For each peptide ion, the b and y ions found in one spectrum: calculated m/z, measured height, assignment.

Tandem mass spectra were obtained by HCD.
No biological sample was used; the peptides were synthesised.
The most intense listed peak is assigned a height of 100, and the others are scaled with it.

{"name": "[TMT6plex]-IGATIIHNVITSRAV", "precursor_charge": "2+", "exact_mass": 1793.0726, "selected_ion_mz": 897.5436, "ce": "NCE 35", "mz_values": [343.2543,400.2757,468.2974,471.3128,525.3189,533.3042,572.3605,574.8531,631.3951,646.3882,685.4446,745.4567,798.5287,803.4855,859.4996,935.5876,996.5585,1109.6426,1148.6989,1222.7267,1261.7830,1323.7743,1394.8114,1451.8329], "intensity_values": [82,40,40,65,100,19,73,79,25,18,69,18,77,48,39,31,71,50,19,22,15,24,21,93], "ann": ["b1","b2","b7^2","b3","b8^2","y5","b4","b9^2","b10^2","y6","b5","y7","b6","b13^2","y8","b7","y9","y10","b9","y11","b10","y12","y13","y14"]}

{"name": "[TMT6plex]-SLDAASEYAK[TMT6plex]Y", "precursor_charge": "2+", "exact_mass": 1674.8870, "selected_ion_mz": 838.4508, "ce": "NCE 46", "mz_values": [317.2022,430.2863,539.3391,545.3132,610.3762,616.3503,687.3875,773.4395,774.4195,903.4621,989.5141,1066.5254], "intensity_values": [40,13,9,100,7,27,19,4,13,10,1,2], "ann": ["b1","b2","y2","b3","y3","b4","b5","y4","b6","b7","y6","b8"]}

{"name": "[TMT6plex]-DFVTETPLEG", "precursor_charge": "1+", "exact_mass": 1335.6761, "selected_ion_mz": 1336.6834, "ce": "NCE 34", "mz_values": [345.1971,415.2187,492.2656,516.2664,591.3340,692.3817,821.4243,922.4719,1019.5247,1132.6088,1261.6514], "intensity_values": [83,12,67,4,68,42,100,71,4,5,6], "ann": ["b1","y4","b2","y5","b3","b4","b5","b6","b7","b8","b9"]}

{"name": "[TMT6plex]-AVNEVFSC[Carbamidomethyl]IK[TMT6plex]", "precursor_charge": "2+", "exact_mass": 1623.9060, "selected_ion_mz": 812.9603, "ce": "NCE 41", "mz_values": [301.2073,376.2757,400.2757,489.3598,514.3187,643.3613,649.3904,736.4225,742.4297,883.4909,889.4981,976.5301,982.5593,1111.6019,1136.5608,1225.6448,1249.6448,1324.7133], "intensity_values": [92,68,44,23,36,100,25,32,50,36,25,11,13,6,7,10,4,4], "ann": ["b1","y1","b2","y2","b3","b4","y3","y4","b5","y5","b6","b7","y6","y7","b8","y8","b9","y9"]}

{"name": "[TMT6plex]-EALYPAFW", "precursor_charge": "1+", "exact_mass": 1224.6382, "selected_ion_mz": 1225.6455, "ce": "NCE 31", "mz_values": [205.0972,352.1656,359.2128,430.2499,520.2554,543.3340,683.3188,706.3973,803.4501,874.4872,1021.5556], "intensity_values": [2,7,13,43,8,100,3,89,5,17,9], "ann": ["y1","y2","b1","b2","y4","b3","y5","b4","b5","b6","b7"]}

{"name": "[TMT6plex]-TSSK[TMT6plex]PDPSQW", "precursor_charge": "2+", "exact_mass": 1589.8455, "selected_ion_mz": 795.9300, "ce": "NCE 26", "mz_values": [331.2179,517.2405,537.8134,629.8558,693.8851,729.3203,862.5399,1074.6195], "intensity_values": [1,8,100,3,13,3,4,8], "ann": ["b1","y4","b6^2","b8^2","b9^2","y6","b4","b6"]}

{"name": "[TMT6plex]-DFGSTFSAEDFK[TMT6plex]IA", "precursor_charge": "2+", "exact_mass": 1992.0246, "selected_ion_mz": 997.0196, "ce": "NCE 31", "mz_values": [345.1971,492.2656,549.2870,560.3969,636.3190,707.4653,737.3668,822.4922,884.4351,895.9537,951.5349,952.4957,971.4672,1022.5720,1042.5043,1109.6040,1171.5469,1256.6724,1286.5739,1357.7201,1433.6422,1444.7521,1501.7736], "intensity_values": [68,28,20,26,25,97,29,27,20,100,15,84,14,12,11,19,16,15,47,8,10,7,10], "ann": ["b1","b2","b3","y3","b4","y4","b5","y5","b6","b12^2","y6","b13^2","b7","y7","b8","y8","b9","y9","b10","y10","b11","y11","y12"]}